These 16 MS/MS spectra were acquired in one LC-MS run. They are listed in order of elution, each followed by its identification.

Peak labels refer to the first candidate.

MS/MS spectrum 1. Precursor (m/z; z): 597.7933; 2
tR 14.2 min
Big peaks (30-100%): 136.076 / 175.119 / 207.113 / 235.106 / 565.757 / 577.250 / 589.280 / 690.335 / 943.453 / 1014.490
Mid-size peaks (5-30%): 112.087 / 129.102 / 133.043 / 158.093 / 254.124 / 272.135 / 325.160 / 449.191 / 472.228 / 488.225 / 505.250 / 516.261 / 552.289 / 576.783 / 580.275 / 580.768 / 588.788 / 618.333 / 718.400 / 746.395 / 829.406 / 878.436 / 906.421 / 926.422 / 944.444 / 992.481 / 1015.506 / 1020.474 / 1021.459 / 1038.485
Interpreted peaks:
- y1 +R, 175.119
- y3 +C[Carbamidomethyl]N, 449.191
- y5 +GA, 577.250
- y6 +L, 690.335
- y9++ +ANR, 516.261
- b2 +YA, 235.106
- b4 +NR, 505.250
- b5 +L, 618.333
- b7 +GA, 746.395
- b8 +C[Carbamidomethyl], 906.421
- b9 +N, 1020.474
- y1-NH3, 158.093
- y2-NH3, 272.135
- y7-NH3, 829.406
- y8-NH3, 943.453
- y8-NH3++, 472.228
- y9-NH3, 1014.490
- b4-NH3, 488.225
- a2, 207.113
- a7, 718.400
- parent-H2O++, 588.788
- parent-NH3++, 589.280
- imm. R-NH3, 112.087
- imm. C(cam), 133.043
- imm. Y, 136.076
Ranking: {"YANRLGAC[Carbamidomethyl]NR": "near certain, 99%"}
Bond coverage: 7 of 9; Precursor neutral mass: 1193.572 Da

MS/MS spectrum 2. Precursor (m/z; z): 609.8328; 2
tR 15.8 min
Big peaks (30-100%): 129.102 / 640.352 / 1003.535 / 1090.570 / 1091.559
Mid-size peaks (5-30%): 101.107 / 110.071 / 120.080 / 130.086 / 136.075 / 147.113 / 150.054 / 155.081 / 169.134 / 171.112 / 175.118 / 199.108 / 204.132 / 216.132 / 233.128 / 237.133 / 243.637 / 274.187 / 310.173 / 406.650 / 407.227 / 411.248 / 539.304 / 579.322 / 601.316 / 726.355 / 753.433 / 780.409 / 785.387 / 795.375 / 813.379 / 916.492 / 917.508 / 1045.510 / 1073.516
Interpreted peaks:
- y1 +R, 175.118
- y2 +V, 274.187
- y3 +H, 411.248
- y4 +Q, 539.304
- y5 +T, 640.352
- y6 +L, 753.433
- y7 +Y, 916.492
- y8 +S, 1003.535
- y9 +S, 1090.570
- b2 +KS, 216.132
- b5 +SYL, 579.322
- y9-NH3, 1073.516
- b2-NH3, 199.108
- a1, 101.107
- parent-NH3++, 601.316
- int(HV), 237.133
- imm. H, 110.071
- imm. Y, 136.075
Ranking: {"KSSYLTQHVR": "near certain, 99%"}
Bond coverage: 9 of 9; Precursor neutral mass: 1217.651 Da

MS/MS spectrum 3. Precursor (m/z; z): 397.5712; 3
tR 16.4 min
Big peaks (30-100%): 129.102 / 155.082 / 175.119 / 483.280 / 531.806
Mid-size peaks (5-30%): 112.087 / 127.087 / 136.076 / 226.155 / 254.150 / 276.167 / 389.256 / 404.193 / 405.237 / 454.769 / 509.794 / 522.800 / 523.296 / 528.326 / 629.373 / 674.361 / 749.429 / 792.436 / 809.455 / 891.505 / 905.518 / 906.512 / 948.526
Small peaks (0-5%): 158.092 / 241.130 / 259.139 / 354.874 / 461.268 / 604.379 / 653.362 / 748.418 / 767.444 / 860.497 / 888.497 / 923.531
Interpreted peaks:
- y1 +R, 175.119
- y2 +T, 276.167
- y6, 809.455
- y6++, 405.237
- y7++ +V, 454.769
- y8++ +G, 483.280
- y9++ +P, 531.806
- y9+++, 354.874
- b2 +KP, 226.155
- y1-NH3, 158.092
- y2-NH3, 259.139
- y4-NH3, 528.326
- y5-NH3, 629.373
- y6-NH3, 792.436
- y7-NH3, 891.505
- y8-NH3, 948.526
- y9-H2O++, 522.800
- y9-NH3++, 523.296
- int(PG-CO), 127.087
- int(PG), 155.082
- int(PGV), 254.150
- int(PGVYTR), 674.361
- imm. R-NH3, 112.087
- imm. Y, 136.076
Ranking: {"KPGVYTRITR": "near certain, 99%"}
Bond coverage: 6 of 9; Precursor neutral mass: 1189.692 Da

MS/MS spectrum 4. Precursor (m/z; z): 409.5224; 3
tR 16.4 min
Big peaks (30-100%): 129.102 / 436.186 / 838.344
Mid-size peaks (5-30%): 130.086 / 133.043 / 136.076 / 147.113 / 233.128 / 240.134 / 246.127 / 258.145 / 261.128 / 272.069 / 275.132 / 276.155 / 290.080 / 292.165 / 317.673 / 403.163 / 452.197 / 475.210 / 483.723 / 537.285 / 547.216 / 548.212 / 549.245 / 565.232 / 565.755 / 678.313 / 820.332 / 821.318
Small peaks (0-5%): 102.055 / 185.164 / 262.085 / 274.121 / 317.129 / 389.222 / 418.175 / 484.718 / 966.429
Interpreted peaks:
- y1 +K, 147.113
- y2 +E, 276.155
- y3 +C[Carbamidomethyl], 436.186
- y4 +E, 565.232
- y5 +L, 678.313
- y6 +C[Carbamidomethyl], 838.344
- y7 +K, 966.429
- y7++, 483.723
- b2 +PY, 261.128
- b3 +K, 389.222
- b4 +C[Carbamidomethyl], 549.245
- b4++, 275.132
- y1-H2O, 129.102
- y1-NH3, 130.086
- y2-H2O, 258.145
- y3-H2O, 418.175
- y4-H2O, 547.216
- y4-NH3, 548.212
- y6-H2O, 820.332
- y6-NH3, 821.318
- y7-NH3++, 475.210
- a2, 233.128
- int(C[Carbamidomethyl]L-CO), 246.127
- int(EC[Carbamidomethyl]-CO), 262.085
- int(EC[Carbamidomethyl]-H2O), 272.069
- int(C[Carbamidomethyl]L), 274.121
- int(EC[Carbamidomethyl]), 290.080
- int(YK), 292.165
- int(C[Carbamidomethyl]LE), 403.163
- int(YKC[Carbamidomethyl]), 452.197
- imm. E, 102.055
- imm. C(cam), 133.043
- imm. Y, 136.076
Ranking: {"PYKC[Carbamidomethyl]LEC[Carbamidomethyl]EK": "near certain, 99%"}
Bond coverage: 7 of 8; Precursor neutral mass: 1225.545 Da

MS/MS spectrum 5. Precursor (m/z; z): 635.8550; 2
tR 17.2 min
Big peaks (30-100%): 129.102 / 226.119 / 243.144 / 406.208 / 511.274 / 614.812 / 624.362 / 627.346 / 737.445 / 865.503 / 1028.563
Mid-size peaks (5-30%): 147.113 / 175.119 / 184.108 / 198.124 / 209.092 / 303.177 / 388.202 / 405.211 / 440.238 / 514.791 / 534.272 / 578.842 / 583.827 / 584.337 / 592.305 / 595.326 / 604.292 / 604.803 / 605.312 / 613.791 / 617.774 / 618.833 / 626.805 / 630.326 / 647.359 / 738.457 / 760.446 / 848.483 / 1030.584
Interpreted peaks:
- y1 +R, 175.119
- y2 +Q, 303.177
- y3 +H, 440.238
- y4 +A, 511.274
- y5 +I, 624.362
- y6 +L, 737.445
- y7 +Q, 865.503
- y8 +Y, 1028.563
- y8++, 514.791
- y9++ +K, 578.842
- b2 +NK, 243.144
- b3 +Y, 406.208
- b4 +Q, 534.272
- b5 +L, 647.359
- b6 +I, 760.446
- y7-NH3, 848.483
- b2-NH3, 226.119
- b3-H2O, 388.202
- b5-NH3, 630.326
- parent-NH3++, 627.346
Ranking: {"NKYQLIAHQR": "near certain, 99%"}
Bond coverage: 9 of 9; Precursor neutral mass: 1269.695 Da

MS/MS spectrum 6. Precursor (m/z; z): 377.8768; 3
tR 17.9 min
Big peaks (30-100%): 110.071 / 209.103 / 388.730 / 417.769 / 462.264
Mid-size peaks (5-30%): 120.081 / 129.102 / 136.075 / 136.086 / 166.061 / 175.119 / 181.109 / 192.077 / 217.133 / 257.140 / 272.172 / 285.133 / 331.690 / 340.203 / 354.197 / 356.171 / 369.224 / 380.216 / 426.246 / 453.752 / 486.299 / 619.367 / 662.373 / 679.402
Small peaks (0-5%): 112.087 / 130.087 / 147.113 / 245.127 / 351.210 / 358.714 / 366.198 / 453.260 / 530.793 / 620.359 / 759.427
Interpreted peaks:
- y1 +R, 175.119
- y2 +P, 272.172
- y3 +P, 369.224
- y4 +G, 426.246
- y6 +PR, 679.402
- y6++, 340.203
- y7++ +P, 388.730
- y8++ +F, 462.264
- y9++ +H, 530.793
- y9+++, 354.197
- b2 +AH, 209.103
- b3 +F, 356.171
- y6-NH3, 662.373
- y6-NH3++, 331.690
- y7-NH3, 759.427
- y7-NH3++, 380.216
- y8-NH3++, 453.752
- a2, 181.109
- int(FP-CO), 217.133
- int(FP), 245.127
- int(HF-CO), 257.140
- int(HF), 285.133
- imm. H, 110.071
- imm. R-NH3, 112.087
- imm. F, 120.081
Ranking: {"AHFPPRGPPR": "near certain, 99%"}
Bond coverage: 8 of 9; Precursor neutral mass: 1130.609 Da

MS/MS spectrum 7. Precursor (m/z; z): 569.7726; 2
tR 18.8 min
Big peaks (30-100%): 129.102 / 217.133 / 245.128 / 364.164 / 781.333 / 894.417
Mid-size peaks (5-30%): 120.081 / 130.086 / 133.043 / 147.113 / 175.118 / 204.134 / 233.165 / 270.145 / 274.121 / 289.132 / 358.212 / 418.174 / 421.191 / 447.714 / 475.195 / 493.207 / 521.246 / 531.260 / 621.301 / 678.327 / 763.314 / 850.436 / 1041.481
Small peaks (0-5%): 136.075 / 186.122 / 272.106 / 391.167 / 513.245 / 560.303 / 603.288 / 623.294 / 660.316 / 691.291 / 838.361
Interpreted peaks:
- y1 +K, 147.113
- y2 +G, 204.134
- y3 +C[Carbamidomethyl], 364.164
- y4 +E, 493.207
- y5 +K, 621.301
- y6 +C[Carbamidomethyl], 781.333
- y6++, 391.167
- y7 +L, 894.417
- y7++, 447.714
- y8 +F, 1041.481
- y8++, 521.246
- b2 +PF, 245.128
- b3 +L, 358.212
- y1-H2O, 129.102
- y1-NH3, 130.086
- y2-H2O, 186.122
- y4-H2O, 475.195
- y5-H2O, 603.288
- y6-H2O, 763.314
- a2, 217.133
- int(LC[Carbamidomethyl]), 274.121
- int(C[Carbamidomethyl]K), 289.132
- int(C[Carbamidomethyl]KE), 418.174
- int(FLC[Carbamidomethyl]), 421.191
- int(LC[Carbamidomethyl]KE), 531.260
- imm. F, 120.081
- imm. C(cam), 133.043
Ranking: {"PFLC[Carbamidomethyl]KEC[Carbamidomethyl]GK": "near certain, 99%"}
Bond coverage: 8 of 8; Precursor neutral mass: 1137.531 Da

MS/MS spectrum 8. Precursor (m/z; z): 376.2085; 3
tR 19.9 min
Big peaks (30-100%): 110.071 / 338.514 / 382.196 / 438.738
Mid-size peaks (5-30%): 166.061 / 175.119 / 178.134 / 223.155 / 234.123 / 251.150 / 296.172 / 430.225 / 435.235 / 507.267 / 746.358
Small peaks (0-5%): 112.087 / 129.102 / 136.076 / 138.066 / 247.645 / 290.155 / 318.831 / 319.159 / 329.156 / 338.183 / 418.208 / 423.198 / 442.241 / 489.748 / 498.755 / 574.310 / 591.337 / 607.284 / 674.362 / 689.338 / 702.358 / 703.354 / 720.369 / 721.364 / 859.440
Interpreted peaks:
- y1 +R, 175.119
- y2 +Y, 338.183
- y3 +P, 435.235
- y4 +R, 591.337
- y4++, 296.172
- y6++ +GD, 382.196
- y7++ +L, 438.738
- y8++ +H, 507.267
- y8+++, 338.514
- b2 +IH, 251.150
- y3-NH3, 418.208
- y4-NH3, 574.310
- y5-NH3, 689.338
- y6-NH3, 746.358
- y7-NH3, 859.440
- y7-NH3++, 430.225
- y8-NH3++, 498.755
- a2, 223.155
- int(GDR), 329.156
- int(HLGD), 423.198
- int(LGDR), 442.241
- imm. H, 110.071
- imm. R-NH3, 112.087
- imm. Y, 136.076
Ranking: {"IHLGDRPYR": "near certain, 99%"}
Bond coverage: 7 of 8; Precursor neutral mass: 1125.604 Da

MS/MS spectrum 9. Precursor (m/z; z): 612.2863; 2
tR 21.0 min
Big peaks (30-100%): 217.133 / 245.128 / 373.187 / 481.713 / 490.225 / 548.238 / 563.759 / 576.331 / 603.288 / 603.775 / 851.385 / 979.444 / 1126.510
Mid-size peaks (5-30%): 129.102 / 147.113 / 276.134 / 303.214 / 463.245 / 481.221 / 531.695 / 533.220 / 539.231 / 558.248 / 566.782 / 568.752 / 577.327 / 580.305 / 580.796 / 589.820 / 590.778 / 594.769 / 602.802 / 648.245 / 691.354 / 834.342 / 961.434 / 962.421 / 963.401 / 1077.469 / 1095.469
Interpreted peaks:
- y1 +K, 147.113
- y2 +R, 303.214
- y3 +C[Carbamidomethyl], 463.245
- y4 +L, 576.331
- y5 +D, 691.354
- y6 +C[Carbamidomethyl], 851.385
- y7 +Q, 979.444
- y7++, 490.225
- y8 +F, 1126.510
- y8++, 563.759
- b2 +PF, 245.128
- b3 +Q, 373.187
- b4 +C[Carbamidomethyl], 533.220
- b5 +D, 648.245
- b8++ +LC[Carbamidomethyl]R, 539.231
- y1-H2O, 129.102
- y7-H2O, 961.434
- y7-NH3, 962.421
- y7-H2O++, 481.221
- y7-NH3++, 481.713
- a2, 217.133
- parent-NH3++, 603.775
- int(FQ), 276.134
Ranking: {"PFQC[Carbamidomethyl]DLC[Carbamidomethyl]RK": "near certain, 99%"}
Bond coverage: 8 of 8; Precursor neutral mass: 1222.558 Da

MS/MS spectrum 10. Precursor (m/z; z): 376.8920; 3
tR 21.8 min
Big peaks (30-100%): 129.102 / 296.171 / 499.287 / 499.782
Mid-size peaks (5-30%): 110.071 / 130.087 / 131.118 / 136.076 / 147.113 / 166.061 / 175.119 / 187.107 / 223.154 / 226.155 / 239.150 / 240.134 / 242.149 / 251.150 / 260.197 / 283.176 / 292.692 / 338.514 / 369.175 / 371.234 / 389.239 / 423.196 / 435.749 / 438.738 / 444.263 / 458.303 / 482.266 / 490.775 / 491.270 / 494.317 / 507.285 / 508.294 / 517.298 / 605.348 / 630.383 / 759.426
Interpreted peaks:
- y1 +K, 147.113
- y2 +L, 260.197
- y3 +E, 389.239
- y4 +Q, 517.298
- y5 +I, 630.383
- y6 +E, 759.426
- y7++ +K, 444.263
- y8++ +Q, 508.294
- b2 +LQ, 242.149
- b4 +KE, 499.287
- y1-H2O, 129.102
- y1-NH3, 130.087
- y7-NH3++, 435.749
- y8-NH3++, 499.782
- b4-NH3, 482.266
Ranking: {"LQKEIQELK": "near certain, 99%"}
Bond coverage: 8 of 8; Precursor neutral mass: 1127.654 Da

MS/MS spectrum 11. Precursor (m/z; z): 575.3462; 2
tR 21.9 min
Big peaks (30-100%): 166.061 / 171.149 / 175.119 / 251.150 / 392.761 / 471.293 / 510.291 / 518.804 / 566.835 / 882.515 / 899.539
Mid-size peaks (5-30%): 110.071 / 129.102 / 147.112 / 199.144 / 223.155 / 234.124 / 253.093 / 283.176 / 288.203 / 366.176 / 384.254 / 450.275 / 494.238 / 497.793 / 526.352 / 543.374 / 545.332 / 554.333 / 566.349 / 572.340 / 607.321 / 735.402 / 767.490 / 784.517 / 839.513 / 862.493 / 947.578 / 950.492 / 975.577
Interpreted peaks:
- y1 +R, 175.119
- y2 +I, 288.203
- y4 +VR, 543.374
- y6 +QI, 784.517
- y6++, 392.761
- y7 +D, 899.539
- y7++, 450.275
- y8++ +H, 518.804
- b2 +IH, 251.150
- b3 +D, 366.176
- b4 +Q, 494.238
- b5 +I, 607.321
- b7 +VR, 862.493
- b8 +I, 975.577
- y4-NH3, 526.352
- y6-NH3, 767.490
- y7-NH3, 882.515
- y8-NH3++, 510.291
- a2, 223.155
- a8, 947.578
- parent-NH3++, 566.835
- int(HD), 253.093
- imm. H, 110.071
Ranking: {"IHDQIVRIR": "near certain, 99%"}
Bond coverage: 7 of 8; Precursor neutral mass: 1148.678 Da

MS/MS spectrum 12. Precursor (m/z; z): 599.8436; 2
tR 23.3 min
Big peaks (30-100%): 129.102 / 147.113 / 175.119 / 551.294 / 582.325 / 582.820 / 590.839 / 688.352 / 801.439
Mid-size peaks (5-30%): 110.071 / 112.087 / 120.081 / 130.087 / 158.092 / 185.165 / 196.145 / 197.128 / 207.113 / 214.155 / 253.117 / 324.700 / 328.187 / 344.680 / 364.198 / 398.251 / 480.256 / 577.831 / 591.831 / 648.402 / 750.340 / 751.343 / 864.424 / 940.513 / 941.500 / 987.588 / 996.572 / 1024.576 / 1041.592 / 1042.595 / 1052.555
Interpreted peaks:
- y1 +R, 175.119
- y4 +TGF, 480.256
- y5 +A, 551.294
- y6 +H, 688.352
- y6++, 344.680
- y7 +L, 801.439
- b3 +QIR, 398.251
- b5++ +LH, 324.700
- b9, 1024.576
- y1-NH3, 158.092
- y8-NH3, 940.513
- a2, 214.155
- a9, 996.572
- parent-H2O++, 590.839
- imm. H, 110.071
- imm. R-NH3, 112.087
- imm. F, 120.081
Ranking: {"QIRLHATGFR": "near certain, 99%"}
Bond coverage: 5 of 9; Precursor neutral mass: 1197.673 Da

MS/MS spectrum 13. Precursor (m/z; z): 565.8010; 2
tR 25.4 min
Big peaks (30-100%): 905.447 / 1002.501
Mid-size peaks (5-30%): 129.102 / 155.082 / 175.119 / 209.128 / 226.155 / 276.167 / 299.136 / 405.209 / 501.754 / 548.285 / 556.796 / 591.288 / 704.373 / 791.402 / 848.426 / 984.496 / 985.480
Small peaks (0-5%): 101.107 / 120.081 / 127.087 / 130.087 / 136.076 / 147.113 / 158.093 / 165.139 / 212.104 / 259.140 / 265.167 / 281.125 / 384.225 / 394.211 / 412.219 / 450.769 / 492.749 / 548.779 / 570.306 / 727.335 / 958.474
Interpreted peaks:
- y1 +R, 175.119
- y2 +T, 276.167
- y3 +E, 405.209
- y4 +W, 591.288
- y5 +L, 704.373
- y6 +S, 791.402
- y7 +G, 848.426
- y8 +G, 905.447
- y9 +P, 1002.501
- y9++, 501.754
- b2 +KP, 226.155
- y1-NH3, 158.093
- y2-NH3, 259.140
- y9-H2O, 984.496
- y9-NH3, 985.480
- y9-H2O++, 492.749
- b2-NH3, 209.128
- b3-H2O, 265.167
- a1, 101.107
- parent-H2O++, 556.796
- int(PG-CO), 127.087
- int(PG), 155.082
- int(PGG), 212.104
- int(PGGS), 299.136
- int(PGGSL), 412.219
Ranking: {"KPGGSLWETR": "near certain, 99%"}
Bond coverage: 9 of 9; Precursor neutral mass: 1129.587 Da

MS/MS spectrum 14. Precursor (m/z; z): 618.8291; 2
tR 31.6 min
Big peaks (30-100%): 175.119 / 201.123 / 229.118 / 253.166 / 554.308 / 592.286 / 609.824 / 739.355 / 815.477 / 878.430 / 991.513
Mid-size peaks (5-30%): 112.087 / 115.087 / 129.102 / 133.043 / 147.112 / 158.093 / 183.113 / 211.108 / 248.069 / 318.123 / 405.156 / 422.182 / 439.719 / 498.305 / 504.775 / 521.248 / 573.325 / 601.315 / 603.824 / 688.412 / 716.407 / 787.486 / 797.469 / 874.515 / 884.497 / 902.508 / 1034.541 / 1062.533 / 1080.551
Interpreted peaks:
- y1 +R, 175.119
- y3 +SC[Carbamidomethyl], 422.182
- y4 +V, 521.248
- y5 +A, 592.286
- y6 +F, 739.355
- y8++ +LR, 504.775
- y9++ +V, 554.308
- b2 +EV, 229.118
- b4 +LR, 498.305
- b6 +FA, 716.407
- b7 +V, 815.477
- b8 +S, 902.508
- b9 +C[Carbamidomethyl], 1062.533
- y1-NH3, 158.093
- y2-NH3, 318.123
- y3-NH3, 405.156
- y7-NH3, 878.430
- y7-NH3++, 439.719
- y8-NH3, 991.513
- b2-H2O, 211.108
- b7-H2O, 797.469
- b8-H2O, 884.497
- a2, 201.123
- a6, 688.412
- a7, 787.486
- a8, 874.515
- a9, 1034.541
- parent-H2O++, 609.824
- int(SC[Carbamidomethyl]), 248.069
- imm. R-NH3, 112.087
- imm. C(cam), 133.043
Ranking: {"EVLRFAVSC[Carbamidomethyl]R": "near certain, 99%"}
Bond coverage: 8 of 9; Precursor neutral mass: 1235.644 Da

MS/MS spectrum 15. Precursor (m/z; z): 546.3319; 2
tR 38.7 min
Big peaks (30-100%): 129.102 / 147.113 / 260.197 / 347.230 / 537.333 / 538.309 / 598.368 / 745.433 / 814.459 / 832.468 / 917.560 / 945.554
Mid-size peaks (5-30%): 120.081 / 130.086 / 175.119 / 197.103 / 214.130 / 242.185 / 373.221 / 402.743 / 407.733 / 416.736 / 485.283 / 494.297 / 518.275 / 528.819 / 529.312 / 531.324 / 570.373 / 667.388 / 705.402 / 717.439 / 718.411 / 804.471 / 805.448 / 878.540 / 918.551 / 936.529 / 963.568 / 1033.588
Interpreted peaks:
- y1 +K, 147.113
- y2 +L, 260.197
- y3 +S, 347.230
- y4 +F, 494.297
- y8, 878.540
- b2 +GR, 214.130
- b5 +ASL, 485.283
- b6 +I, 598.368
- b7 +F, 745.433
- b7++, 373.221
- b8 +S, 832.468
- b8++, 416.736
- b9 +L, 945.554
- y1-H2O, 129.102
- y1-NH3, 130.086
- y2-H2O, 242.185
- b2-NH3, 197.103
- b8-H2O, 814.459
- b8-H2O++, 407.733
- a6, 570.373
- a7, 717.439
- a8, 804.471
- a9, 917.560
- imm. F, 120.081
Ranking: {"GRASLIFSLK": "near certain, 99%"}
Bond coverage: 6 of 9; Precursor neutral mass: 1090.649 Da

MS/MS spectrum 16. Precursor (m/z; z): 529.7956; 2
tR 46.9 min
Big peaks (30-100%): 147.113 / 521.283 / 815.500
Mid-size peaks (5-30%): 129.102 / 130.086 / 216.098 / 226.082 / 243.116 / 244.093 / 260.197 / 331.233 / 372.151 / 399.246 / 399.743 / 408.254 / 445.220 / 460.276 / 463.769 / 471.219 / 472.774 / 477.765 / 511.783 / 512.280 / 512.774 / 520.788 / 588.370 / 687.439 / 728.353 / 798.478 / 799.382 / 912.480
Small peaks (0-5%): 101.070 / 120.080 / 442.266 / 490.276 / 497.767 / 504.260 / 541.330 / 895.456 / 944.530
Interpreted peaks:
- y1 +K, 147.113
- y2 +L, 260.197
- y3 +A, 331.233
- y4 +E, 460.276
- y5 +K, 588.370
- y6 +V, 687.439
- y7 +Q, 815.500
- y7++, 408.254
- y8 +E, 944.530
- y8++, 472.774
- b2 +NE, 244.093
- b3 +Q, 372.151
- b4 +V, 471.219
- b6 +KE, 728.353
- b7 +A, 799.382
- b8 +L, 912.480
- y1-H2O, 129.102
- y1-NH3, 130.086
- y4-H2O, 442.266
- y7-NH3, 798.478
- y7-H2O++, 399.246
- y7-NH3++, 399.743
- y8-H2O++, 463.769
- b2-H2O, 226.082
- b8-NH3, 895.456
- a2, 216.098
- parent-H2O++, 520.788
- parent-NH3++, 521.283
- imm. Q, 101.070
Ranking: {"NEQVKEALK": "near certain, 99%"}
Bond coverage: 8 of 8; Precursor neutral mass: 1057.577 Da

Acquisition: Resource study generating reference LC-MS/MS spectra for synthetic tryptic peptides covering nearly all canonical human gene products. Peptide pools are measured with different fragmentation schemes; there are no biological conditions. Recorded for this sample: run type: standard. Method used for fragmentation: HCD. Origin: chemical peptide synthesis.